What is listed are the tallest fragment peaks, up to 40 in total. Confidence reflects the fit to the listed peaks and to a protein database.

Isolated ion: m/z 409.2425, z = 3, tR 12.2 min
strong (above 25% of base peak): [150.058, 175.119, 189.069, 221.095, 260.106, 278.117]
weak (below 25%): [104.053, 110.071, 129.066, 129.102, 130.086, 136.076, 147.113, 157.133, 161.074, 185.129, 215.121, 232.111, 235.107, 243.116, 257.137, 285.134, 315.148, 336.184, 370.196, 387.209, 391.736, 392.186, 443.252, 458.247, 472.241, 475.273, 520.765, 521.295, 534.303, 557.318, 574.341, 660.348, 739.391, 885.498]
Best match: ALGVPMREPKK - 0.90
Modified residues: none
Elemental formula: C54H96N16O14S
Calculated monoisotopic mass: 1224.7013 Da
Precursor mass error: +3.6 ppm
Explained intensity: 19%
Cleavages seen: 3 of 10
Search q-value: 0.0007
Protein match: Large ribosomal subunit protein uL5 (rplE, B2UQM3)
Protein positions: 174-184
Organism: Akkermansia muciniphila
Precursor neutral mass: 1224.706 Da
Order taken from the database: A1-L2, G3-V4, P5-K10
Peak annotations:
mz,ion
147.113,y1
885.498,y7
443.252,y7 2+
521.295,y9 2+
185.129,b2
129.102,y1-H2O
130.086,y1-NH3
157.133,a2
104.053,imm(M)

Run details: The sample under study is from Akkermansia muciniphila ATCC BAA-835. Proteolysis was carried out with trypsin. For these measurements the instrument was Orbitrap Exploris 480 and fragmentation was done by HCD.